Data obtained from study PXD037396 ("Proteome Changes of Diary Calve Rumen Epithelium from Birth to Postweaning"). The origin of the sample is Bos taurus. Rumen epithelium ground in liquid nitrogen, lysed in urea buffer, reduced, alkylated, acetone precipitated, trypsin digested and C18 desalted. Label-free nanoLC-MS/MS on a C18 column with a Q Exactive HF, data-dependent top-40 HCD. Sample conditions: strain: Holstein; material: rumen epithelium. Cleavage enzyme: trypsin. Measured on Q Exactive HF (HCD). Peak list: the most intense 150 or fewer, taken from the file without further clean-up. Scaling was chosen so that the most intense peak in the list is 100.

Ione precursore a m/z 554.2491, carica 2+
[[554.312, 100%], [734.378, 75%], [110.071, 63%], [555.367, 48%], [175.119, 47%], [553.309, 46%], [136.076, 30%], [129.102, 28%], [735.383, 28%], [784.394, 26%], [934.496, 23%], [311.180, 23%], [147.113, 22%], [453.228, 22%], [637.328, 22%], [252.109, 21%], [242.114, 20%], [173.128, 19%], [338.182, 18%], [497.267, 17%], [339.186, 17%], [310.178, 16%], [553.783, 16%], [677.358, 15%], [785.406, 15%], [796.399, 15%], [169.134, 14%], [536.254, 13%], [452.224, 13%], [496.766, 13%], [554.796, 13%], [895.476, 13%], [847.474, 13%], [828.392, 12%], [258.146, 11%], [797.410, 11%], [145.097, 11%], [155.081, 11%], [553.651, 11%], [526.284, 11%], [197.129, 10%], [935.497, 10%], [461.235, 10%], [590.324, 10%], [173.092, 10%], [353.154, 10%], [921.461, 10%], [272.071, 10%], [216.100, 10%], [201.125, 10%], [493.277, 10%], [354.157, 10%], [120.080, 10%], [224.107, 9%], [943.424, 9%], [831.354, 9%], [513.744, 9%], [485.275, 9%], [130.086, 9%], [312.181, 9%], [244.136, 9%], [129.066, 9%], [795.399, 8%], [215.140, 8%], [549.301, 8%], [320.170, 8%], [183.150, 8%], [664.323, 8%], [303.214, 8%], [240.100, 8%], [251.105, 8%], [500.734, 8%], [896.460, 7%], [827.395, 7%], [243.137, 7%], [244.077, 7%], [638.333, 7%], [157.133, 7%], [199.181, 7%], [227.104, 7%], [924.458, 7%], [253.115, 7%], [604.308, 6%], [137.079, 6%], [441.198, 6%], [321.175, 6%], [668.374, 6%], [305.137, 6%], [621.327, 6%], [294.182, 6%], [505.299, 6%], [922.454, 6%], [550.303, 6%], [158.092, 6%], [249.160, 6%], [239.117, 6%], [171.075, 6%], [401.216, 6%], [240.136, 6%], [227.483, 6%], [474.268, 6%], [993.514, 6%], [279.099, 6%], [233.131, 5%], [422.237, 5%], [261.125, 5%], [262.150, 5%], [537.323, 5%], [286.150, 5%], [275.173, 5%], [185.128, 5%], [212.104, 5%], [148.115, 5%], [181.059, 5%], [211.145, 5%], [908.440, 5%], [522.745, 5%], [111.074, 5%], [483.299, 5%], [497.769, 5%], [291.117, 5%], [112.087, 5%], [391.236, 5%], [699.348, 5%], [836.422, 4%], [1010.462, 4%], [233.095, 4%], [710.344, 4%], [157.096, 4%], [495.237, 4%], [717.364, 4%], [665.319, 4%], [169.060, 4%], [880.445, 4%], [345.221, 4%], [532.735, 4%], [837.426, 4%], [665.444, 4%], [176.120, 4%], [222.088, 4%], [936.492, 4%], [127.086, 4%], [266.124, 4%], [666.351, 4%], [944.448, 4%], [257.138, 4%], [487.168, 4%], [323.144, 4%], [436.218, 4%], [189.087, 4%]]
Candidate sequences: {"(pyro)-QC(cam)SQQAFQK": 0.90}
Molecular formula: C46H70N14O16S
Monoisotopic mass: 1106.4815 Da
Share of listed intensity explained: 9%
Bond coverage: 6 of 8
Source protein: ATP-dependent (S)-NAD(P)H-hydrate dehydratase (NAXD, E1BNQ4)
Observed mass: 1106.484 Da
Residues whose order the peaks leave open: Q1-C2, S3-Q4
Peak identities:
147.113 → y1 +K
275.173 → y2 +Q
422.237 → y3 +F
493.277 → y4 +A
621.327 → y5 +Q
836.422 → y7 +SQ
272.071 → b2 +(pyro)-QC(cam)
487.168 → b4 +SQ
129.102 → y1-H2O
130.086 → y1-NH3
258.146 → y2-NH3
604.308 → y5-NH3
244.077 → a2
120.080 → imm F
148.115 → y1 isotope
837.426 → y7 isotope
Further peaks fit a co-eluting peptide: ATSLGSSQLSR, charge 2, m/z 553.79; its peaks: b2 173.092, y1 175.119, y2 262.150, y5 590.324, y6 677.358, y7 734.378, y9 934.496